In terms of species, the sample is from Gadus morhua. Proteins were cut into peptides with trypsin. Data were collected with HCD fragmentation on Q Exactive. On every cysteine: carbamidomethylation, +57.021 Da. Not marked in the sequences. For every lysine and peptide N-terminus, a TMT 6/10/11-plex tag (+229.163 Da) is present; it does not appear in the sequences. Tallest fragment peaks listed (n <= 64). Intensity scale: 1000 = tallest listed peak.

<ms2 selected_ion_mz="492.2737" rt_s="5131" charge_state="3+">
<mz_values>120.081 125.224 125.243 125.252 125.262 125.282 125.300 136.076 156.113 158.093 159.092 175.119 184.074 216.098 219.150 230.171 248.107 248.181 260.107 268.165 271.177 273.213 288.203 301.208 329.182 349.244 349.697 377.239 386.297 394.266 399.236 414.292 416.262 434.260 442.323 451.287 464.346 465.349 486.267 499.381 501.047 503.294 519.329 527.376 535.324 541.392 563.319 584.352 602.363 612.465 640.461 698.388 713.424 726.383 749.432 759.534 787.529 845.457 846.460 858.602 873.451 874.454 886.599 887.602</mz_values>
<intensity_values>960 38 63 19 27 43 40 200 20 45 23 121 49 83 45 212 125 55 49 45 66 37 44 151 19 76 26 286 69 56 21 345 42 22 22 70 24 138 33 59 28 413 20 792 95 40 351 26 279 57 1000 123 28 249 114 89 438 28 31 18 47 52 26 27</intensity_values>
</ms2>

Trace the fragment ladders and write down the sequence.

Precursor m/z 492.2737, charge 3+, neutral mass 1473.799 Da.

Take water plus a proton (19.018) as the start and read the y series from the C-terminus:
y1 175.119: +156.101 = R
y2 288.203: +113.084 = L/I
y3 416.262: +128.059 = Q
y4 503.294: +87.032 = S
y5 602.363: +99.069 = V
y6 749.432: +147.069 = F
MH+ - last y ion: 725.37 = residues not identified by this step

Start at 1.007 (a proton) and follow the b series from the N-terminus:
b1 377.239: +376.232 = F with the terminal +229.16
b2 563.319: +186.080 = W
b3 726.383: +163.064 = Y
b4 873.451: +147.068 = F

The spectrum is assigned to FWYFVSQLR, calculated mass 1473.797 Da. The steps do not tell L from I, so the letters chosen there are not shown by the ladders.

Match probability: 0.99
Labelled peaks: 120.081 = immonium F, 136.076 = immonium Y, 158.093 = y1-NH3+, 159.092 = immonium W, 175.119 = y1+, 216.098 = int. SQ, 230.171 = cleaved tag, 271.177 = y2-NH3+, 288.203 = y2+, 329.182 = int. SQL, 349.244 = a1+, 377.239 = b1+, 399.236 = y3-NH3+, 416.262 = y3+, 486.267 = p-H2O+++, 503.294 = y4+, 535.324 = a2+, 563.319 = b2+, 584.352 = y5-H2O+, 602.363 = y5+, 698.388 = a3+, 726.383 = b3+, 749.432 = y6+, 845.457 = a4+, 873.451 = b4+, 874.454 = b4+ isotope